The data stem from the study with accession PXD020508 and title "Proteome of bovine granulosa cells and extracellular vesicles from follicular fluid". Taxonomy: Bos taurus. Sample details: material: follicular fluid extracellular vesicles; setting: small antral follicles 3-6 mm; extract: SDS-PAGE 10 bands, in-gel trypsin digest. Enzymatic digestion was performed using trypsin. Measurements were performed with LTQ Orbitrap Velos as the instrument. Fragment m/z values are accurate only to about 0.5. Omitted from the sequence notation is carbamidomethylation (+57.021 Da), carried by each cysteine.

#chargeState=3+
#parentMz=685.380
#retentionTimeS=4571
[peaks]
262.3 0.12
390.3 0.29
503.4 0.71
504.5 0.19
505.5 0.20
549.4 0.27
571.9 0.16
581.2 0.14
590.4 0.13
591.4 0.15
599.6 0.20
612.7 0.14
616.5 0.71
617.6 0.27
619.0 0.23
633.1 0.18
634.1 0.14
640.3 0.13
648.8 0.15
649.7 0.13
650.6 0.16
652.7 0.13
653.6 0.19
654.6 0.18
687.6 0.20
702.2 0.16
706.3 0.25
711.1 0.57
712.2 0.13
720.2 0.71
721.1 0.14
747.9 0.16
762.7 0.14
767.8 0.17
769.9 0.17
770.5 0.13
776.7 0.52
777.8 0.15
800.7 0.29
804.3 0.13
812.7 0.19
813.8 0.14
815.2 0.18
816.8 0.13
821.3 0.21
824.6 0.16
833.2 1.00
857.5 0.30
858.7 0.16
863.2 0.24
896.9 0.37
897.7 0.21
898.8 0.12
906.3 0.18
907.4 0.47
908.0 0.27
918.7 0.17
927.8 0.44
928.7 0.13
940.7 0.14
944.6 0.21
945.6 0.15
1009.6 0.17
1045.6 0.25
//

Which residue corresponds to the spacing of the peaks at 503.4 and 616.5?
Taking the difference yields 113.1, in agreement with leucine or isoleucine (L/I), residue mass 113.1.

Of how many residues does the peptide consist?
Number of residues: 19.

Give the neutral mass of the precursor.
2053.118 Da; that is (m/z − 1.00728) times 3.

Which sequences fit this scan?
SLETEHKALTSGLALLQSR
Confidence: very strong, 99%

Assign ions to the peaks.
833.2 → b16++
720.2 → b14++
616.5 → y5
503.4 → y4
711.1 → b14-H2O++
776.7 → b15++
927.8 → y17++
857.5 → y8
800.7 → y7
390.3 → y3
617.6 → y5 isotope
1045.6 → y10
863.2 → y16++
619.0 → b12-H2O++ or y17+++
944.6 → y9
687.6 → y6
505.5 → b9++
599.6 → b11++
812.7 → y15++
504.5 → y4 isotope
1009.6 → b9
858.7 → y8 isotope
945.6 → y9 isotope
940.7 → b18++
262.3 → y2

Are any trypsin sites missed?
n = 1; after K7.

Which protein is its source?
Dolichyl-diphosphooligosaccharide--protein glycosyltransferase subunit 1 (RPN1, A0AAA9TFB6), residues 613 to 631.